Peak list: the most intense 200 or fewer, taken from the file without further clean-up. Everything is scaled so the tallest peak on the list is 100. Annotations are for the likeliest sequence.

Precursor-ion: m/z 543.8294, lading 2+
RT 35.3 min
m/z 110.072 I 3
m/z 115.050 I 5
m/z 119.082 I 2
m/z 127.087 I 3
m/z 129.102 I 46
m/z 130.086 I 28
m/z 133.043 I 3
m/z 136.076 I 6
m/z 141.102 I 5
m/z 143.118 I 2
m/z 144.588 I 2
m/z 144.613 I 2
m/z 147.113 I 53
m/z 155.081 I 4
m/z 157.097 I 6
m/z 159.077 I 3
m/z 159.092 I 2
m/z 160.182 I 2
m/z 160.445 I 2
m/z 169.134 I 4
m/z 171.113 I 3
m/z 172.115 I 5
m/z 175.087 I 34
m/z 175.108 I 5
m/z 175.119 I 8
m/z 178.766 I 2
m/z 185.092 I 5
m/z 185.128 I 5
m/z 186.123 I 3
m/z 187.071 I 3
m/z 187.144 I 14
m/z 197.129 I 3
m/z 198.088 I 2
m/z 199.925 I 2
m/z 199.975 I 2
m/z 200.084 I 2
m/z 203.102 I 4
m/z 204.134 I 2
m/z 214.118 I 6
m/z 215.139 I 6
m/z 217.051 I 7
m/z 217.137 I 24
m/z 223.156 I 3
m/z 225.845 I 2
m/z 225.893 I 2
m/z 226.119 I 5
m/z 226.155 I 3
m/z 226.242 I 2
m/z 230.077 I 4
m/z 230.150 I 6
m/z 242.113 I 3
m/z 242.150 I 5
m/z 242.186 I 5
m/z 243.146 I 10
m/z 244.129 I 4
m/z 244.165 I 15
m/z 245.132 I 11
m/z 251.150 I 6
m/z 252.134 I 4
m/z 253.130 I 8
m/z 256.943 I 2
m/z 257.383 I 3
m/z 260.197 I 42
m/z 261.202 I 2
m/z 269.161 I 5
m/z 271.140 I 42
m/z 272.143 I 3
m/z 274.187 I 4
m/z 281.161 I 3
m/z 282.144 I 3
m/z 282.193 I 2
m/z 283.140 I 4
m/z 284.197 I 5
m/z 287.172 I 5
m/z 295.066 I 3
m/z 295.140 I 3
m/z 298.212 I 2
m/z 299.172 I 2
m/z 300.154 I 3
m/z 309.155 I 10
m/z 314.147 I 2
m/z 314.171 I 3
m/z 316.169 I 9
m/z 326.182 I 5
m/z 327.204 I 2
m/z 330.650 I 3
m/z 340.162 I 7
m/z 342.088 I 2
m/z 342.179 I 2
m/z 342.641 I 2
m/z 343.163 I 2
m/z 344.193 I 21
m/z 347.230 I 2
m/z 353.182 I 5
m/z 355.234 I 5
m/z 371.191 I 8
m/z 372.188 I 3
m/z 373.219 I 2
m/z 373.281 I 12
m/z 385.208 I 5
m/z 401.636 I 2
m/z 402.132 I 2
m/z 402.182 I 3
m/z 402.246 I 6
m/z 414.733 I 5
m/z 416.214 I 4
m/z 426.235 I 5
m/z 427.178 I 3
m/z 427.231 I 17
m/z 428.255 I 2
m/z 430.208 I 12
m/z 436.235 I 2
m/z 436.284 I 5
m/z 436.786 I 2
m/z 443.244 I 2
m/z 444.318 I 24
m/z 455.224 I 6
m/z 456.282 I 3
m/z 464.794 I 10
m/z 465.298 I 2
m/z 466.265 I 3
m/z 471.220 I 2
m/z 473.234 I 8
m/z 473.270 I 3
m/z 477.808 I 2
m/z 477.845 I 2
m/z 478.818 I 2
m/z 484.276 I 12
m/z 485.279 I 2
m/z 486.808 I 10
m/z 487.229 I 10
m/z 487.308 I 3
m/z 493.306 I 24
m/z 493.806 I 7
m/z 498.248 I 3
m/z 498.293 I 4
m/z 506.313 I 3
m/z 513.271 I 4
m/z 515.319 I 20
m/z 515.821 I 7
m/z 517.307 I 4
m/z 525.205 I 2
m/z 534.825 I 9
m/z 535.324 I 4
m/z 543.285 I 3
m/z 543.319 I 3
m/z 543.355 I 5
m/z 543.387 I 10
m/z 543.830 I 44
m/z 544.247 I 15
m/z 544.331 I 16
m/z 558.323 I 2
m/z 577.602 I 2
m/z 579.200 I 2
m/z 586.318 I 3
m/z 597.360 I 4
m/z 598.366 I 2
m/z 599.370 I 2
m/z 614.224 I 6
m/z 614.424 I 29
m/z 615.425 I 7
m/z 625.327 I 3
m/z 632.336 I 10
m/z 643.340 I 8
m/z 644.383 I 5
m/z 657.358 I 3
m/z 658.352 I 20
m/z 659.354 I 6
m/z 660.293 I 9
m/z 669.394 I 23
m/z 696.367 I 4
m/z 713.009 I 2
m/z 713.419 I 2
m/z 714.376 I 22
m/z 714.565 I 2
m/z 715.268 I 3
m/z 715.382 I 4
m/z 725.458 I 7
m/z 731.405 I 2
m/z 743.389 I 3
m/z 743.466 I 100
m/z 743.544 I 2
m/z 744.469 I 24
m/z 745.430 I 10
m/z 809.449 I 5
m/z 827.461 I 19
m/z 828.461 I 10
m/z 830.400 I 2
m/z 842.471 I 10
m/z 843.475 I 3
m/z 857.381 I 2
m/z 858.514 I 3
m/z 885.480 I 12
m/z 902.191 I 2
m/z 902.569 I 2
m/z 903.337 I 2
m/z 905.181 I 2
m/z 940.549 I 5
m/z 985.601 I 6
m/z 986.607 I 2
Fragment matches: y1 = 147.113, y2 = 260.197, y3 = 373.281, y4 = 444.318, y6 = 614.424, y7 = 743.466, y8 = 985.601, y8^2+ = 493.306, b2 = 344.193, b3 = 473.234, b5 = 643.340, b6 = 714.376, b7 = 827.461, b8 = 940.549, y1-H2O = 129.102, y1-NH3 = 130.086, y2-H2O = 242.186, y7-H2O = 725.458, b2-H2O = 326.182, b3-H2O = 455.224, b5-H2O = 625.327, b6-H2O = 696.367, b7-H2O = 809.449, precursor-H2O^2+ = 534.825, precursor^2+ = 543.830, int(AVA) = 242.150, int(EAV-H2O) = 282.144, int(VAL) = 284.197, int(ALL) = 298.212, int(EAV) = 300.154, int(AVAL) = 355.234, int(EAVA) = 371.191, y2 13C = 261.202, y8^2+ 13C = 493.806, precursor-H2O^2+ 13C = 535.324, precursor^2+ 13C = 544.331, y6 13C = 615.425, b6 13C = 715.382, y7 13C = 744.469, b7 13C = 828.461, y8 13C = 986.607
Sequence: TK(+114.04)EAVALLK - near certain, 99%
Modified residues: a diglycine remnant of ubiquitin on K2
Calculated mass: 1085.6445 Da
Error: -0.2 ppm
Explained intensity: 43%
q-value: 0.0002
Organism: Phaffia rhodozyma
Neutral mass: 1085.644 Da
Order not shown by the fragments: A4-V5

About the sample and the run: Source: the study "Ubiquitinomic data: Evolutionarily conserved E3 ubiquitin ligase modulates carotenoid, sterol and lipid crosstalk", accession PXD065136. Sampled organism(s): Phaffia rhodozyma. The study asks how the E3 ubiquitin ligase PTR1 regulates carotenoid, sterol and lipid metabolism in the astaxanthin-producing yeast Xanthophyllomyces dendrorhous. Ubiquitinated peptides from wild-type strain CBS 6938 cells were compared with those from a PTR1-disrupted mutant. Recorded for this sample: strain: CBS 6938; genotype: wild type; material: cells; time: 12 h culture; extract: K-ε-GG ubiquitin remnant peptide enrichment. The sample was digested using trypsin. Spectra were recorded on Q Exactive HF-X using HCD fragmentation.